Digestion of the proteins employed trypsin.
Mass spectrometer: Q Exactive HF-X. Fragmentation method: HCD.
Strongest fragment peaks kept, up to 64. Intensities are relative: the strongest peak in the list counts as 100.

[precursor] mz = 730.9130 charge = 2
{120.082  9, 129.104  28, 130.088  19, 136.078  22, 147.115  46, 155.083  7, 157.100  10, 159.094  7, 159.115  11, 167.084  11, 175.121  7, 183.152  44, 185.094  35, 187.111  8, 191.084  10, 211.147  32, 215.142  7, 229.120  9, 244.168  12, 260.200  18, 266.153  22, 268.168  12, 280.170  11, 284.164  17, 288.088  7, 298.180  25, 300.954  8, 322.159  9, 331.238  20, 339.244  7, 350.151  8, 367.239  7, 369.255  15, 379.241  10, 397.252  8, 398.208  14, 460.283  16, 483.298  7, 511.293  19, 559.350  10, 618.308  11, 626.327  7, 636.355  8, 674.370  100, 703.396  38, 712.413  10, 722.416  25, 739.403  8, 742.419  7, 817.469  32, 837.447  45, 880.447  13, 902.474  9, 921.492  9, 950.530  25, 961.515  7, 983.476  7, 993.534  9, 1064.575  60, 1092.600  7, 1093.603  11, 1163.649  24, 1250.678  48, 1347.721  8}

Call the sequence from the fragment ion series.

A neutral mass of 1459.811 Da follows from the precursor at m/z 730.9130 with charge 2+.

y series from the C-terminal end, starting value H2O + H+ (19.018):
y1 147.115: +128.097 = K
y2 260.200: +113.085 = L/I
y3 331.238: +71.038 = A
y4 460.283: +129.045 = E
y5 559.350: +99.067 = V
y6 722.416: +163.066 = Y
y7 837.447: +115.031 = D
y8 950.530: +113.083 = L/I
y9 1064.575: +114.045 = N
y10 1163.649: +99.074 = V
y11 1250.678: +87.029 = S
y12 1347.721: +97.043 = P
Interval from the last y ion to the full peptide (MH+): 113.10 = L/I

Starting from a proton (1.007), the b series reads from the N-terminus:
b2 211.147: +210.140 = a gap that could be L/I + P
b3 298.180: +87.033 = S
b4 397.252: +99.072 = V
b5 511.293: +114.041 = N
b7 739.403: +228.110 = a gap that could be D + L/I, or E + V, or M + P
b8 902.474: +163.071 = Y

Spectrum assigned to LPSVNIDYVEAIK (calc. 1459.792 Da). The masses do not tell L from I, so that choice is not read from the ladders.

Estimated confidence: 99%
Fragment ions:
- 129.104: y1-H2O
- 130.088: y1-NH3
- 136.078: immonium Y
- 147.115: y1
- 157.100: internal PS-CO
- 159.115: internal SV-CO
- 167.084: internal PS-H2O
- 183.152: a2
- 185.094: internal PS
- 187.111: internal SV
- 211.147: b2
- 229.120: internal ID
- 260.200: y2
- 266.153: internal PSV-H2O
- 280.170: b3-H2O
- 284.164: internal PSV
- 298.180: b3
- 331.238: y3
- 369.255: a4
- 379.241: b4-H2O
- 397.252: b4
- 398.208: internal PSVN
- 460.283: y4
- 483.298: a5
- 511.293: b5
- 559.350: y5
- 626.327: internal PSVNID
- 674.370: y12 2+
- 722.416: y6
- 739.403: b7
- 837.447: y7
- 902.474: b8
- 950.530: y8
- 1064.575: y9
- 1163.649: y10
- 1250.678: y11
- 1347.721: y12